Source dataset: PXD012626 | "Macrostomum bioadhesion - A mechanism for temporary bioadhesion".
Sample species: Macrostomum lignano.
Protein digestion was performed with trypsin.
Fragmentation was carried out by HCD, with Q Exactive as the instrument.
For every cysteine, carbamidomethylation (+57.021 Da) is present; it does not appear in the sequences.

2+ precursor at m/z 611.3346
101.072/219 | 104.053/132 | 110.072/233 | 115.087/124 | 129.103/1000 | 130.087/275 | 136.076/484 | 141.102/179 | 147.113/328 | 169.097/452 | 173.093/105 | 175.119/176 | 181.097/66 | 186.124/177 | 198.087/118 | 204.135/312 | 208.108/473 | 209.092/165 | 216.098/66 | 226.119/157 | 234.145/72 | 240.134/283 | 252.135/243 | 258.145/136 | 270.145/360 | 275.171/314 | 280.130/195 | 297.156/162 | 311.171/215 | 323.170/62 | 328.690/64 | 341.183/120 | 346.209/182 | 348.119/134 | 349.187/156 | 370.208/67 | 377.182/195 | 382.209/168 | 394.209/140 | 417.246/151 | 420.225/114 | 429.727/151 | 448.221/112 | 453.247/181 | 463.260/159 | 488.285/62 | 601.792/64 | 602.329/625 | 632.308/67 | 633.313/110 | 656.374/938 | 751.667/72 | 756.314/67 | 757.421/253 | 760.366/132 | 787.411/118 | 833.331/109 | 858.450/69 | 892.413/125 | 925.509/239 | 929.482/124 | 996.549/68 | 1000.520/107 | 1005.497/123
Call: QPAPATPAAAAAGK
Probability: 99%
Chemical formula: C53H88N16O17
Residues the ladder does not order: Q1-P2, P7-A8
Fragment ions:
101.072/219 (a1) | 104.053/132 (unknown) | 110.072/233 (unknown) | 115.087/124 (unknown) | 129.103/1000 (y1-H2O) | 130.087/275 (y1-NH3) | 136.076/484 (unknown) | 141.102/179 (internal PA-CO) | 147.113/328 (y1) | 169.097/452 (internal PA) | 173.093/105 (internal AT) | 175.119/176 (unknown) | 181.097/66 (unknown) | 186.124/177 (y2-H2O) | 198.087/118 (unknown) | 204.135/312 (y2) | 208.108/473 (b2-H2O) | 209.092/165 (b2-NH3) | 216.098/66 (unknown) | 226.119/157 (b2) | 234.145/72 (unknown) | 240.134/283 (internal APA) | 252.135/243 (internal PAT-H2O) | 258.145/136 (y3-NH3) | 270.145/360 (internal PAT) | 275.171/314 (y3) | 280.130/195 (b3-NH3) | 297.156/162 (b3) | 311.171/215 (internal PAAA) | 323.170/62 (unknown) | 328.690/64 (y8++) | 341.183/120 (internal APAT) | 346.209/182 (y4) | 348.119/134 (unknown) | 349.187/156 (unknown) | 370.208/67 (y9-H2O++) | 377.182/195 (b4-NH3) | 382.209/168 (internal PAAAA) | 394.209/140 (b4) | 417.246/151 (y5) | 420.225/114 (unknown) | 429.727/151 (unknown) | 448.221/112 (b5-NH3) | 453.247/181 (internal PAAAAA) | 463.260/159 (y11++) | 488.285/62 (y6) | 601.792/64 (unknown) | 602.329/625 (p-H2O++) | 632.308/67 (unknown) | 633.313/110 (unknown) | 656.374/938 (y8) | 751.667/72 (unknown) | 756.314/67 (unknown) | 757.421/253 (y9) | 760.366/132 (unknown) | 787.411/118 (b9-H2O) | 833.331/109 (unknown) | 858.450/69 (b10-H2O) | 892.413/125 (unknown) | 925.509/239 (y11) | 929.482/124 (b11-H2O) | 996.549/68 (y12) | 1000.520/107 (b12-H2O) | 1005.497/123 (unknown)